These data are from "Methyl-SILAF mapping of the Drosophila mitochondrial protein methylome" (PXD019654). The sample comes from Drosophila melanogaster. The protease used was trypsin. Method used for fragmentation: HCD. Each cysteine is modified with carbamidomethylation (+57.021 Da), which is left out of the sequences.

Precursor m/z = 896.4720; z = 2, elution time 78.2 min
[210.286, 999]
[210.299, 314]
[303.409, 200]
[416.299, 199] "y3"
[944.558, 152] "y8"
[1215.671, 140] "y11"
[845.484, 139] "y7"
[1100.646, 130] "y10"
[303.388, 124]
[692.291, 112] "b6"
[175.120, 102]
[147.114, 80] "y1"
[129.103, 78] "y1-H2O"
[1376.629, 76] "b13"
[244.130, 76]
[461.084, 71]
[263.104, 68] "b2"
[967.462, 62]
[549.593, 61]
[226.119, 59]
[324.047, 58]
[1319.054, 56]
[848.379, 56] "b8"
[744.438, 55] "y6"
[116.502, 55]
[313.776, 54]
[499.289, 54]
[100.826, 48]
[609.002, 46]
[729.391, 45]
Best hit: FDADKDGVVTVNDIRK
How sure: very strong, 99%
Modified residues: none
Monoisotopic mass: 1790.9163 Da
Precursor mass error: +7.3 ppm
Explained intensity: 34%
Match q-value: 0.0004
Protein match: Mitochondrial proton/calcium exchanger protein (Letm1, P91927)
Residues: 782-797
Protein's organism: Drosophila melanogaster
Residues the ladder does not order: F1-D2, A3-K5, G7-V8, V11-D13, I14-R15